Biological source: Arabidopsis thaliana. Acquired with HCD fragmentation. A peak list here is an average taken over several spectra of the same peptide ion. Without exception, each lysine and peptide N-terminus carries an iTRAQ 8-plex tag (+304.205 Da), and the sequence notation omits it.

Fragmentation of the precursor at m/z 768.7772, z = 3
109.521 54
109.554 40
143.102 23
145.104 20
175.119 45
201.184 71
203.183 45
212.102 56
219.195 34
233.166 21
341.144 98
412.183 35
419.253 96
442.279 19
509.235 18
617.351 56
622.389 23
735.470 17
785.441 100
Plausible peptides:
1. NPTPAPNEALFLLNGK, 90%
Mods: only the fixed ones; Chemical formula: C91[13C]14H170N26[15N]2O29; Calculated mass: 2303.3099 Da; Explained intensity: 48%; Bonds covered: 4 of 15; Protein: Probable plastid-lipid-associated protein 1, chloroplastic (PAP1, O81439); Protein positions: 130-145; Organism: Arabidopsis thaliana; Order taken from the database: P2-T3, P4-A5, P6-L12, L13-K16
Peaks accounted for: y4 (735.470) | b1 (419.253) | b3 (617.351) | b5 (785.441) | internal PNE (341.144) | internal APNE (412.183) | internal PAPNE (509.235)